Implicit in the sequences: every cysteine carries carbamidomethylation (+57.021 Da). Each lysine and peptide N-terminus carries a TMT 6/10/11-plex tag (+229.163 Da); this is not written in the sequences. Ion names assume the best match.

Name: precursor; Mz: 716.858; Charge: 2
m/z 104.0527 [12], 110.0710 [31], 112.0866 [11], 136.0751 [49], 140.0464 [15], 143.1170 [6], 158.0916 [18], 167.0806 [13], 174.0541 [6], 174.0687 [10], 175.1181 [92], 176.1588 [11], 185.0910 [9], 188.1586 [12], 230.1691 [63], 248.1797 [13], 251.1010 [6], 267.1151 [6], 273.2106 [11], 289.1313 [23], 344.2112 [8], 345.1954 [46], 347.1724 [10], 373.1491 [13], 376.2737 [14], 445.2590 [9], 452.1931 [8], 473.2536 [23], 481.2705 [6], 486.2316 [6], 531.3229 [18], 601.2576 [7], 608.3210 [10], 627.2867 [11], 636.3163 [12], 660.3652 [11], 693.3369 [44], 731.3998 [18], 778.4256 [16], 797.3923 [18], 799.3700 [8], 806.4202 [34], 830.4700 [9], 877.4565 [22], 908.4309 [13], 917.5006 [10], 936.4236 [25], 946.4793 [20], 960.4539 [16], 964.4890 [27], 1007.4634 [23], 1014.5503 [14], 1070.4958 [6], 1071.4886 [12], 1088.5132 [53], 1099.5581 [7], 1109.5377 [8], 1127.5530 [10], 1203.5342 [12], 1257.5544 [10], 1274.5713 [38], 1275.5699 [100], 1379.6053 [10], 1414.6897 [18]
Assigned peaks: 175.12 = y1; 627.29 = y5; 797.39 = y7; 960.45 = y8; 1088.51 = y9; 345.20 = b1; 473.25 = b2; 636.32 = b3; 693.34 = b4; 806.42 = b5; 877.46 = b6; 964.49 = b7; 1127.55 = b8; 158.09 = y1-NH3; 289.13 = y2-NH3; 452.19 = y3-NH3; 1070.50 = y9-H2O; 1071.49 = y9-NH3; 946.48 = b7-H2O; 1109.54 = b8-H2O; 445.26 = a2; 608.32 = a3; 778.43 = a5; 1099.56 = a8; 251.10 = internal-SY; 104.05 = M immonium; 112.09 = R-NH3 immonium; 136.08 = Y immonium; 230.17 = intact tag
Hits:
1. DQYGIASYMR, very strong, 99%
Formula: C60[13C]4H98N15[15N]O19S; Matched intensity: 56%; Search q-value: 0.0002; Protein's organism: Nematostella vectensis; Residues whose order the peaks leave open: none

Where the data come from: Source organism: Nematostella vectensis. Sample details: material: decellularized mesoglea (extracellular matrix). The sample was digested using trypsin. Data acquired on Q Exactive.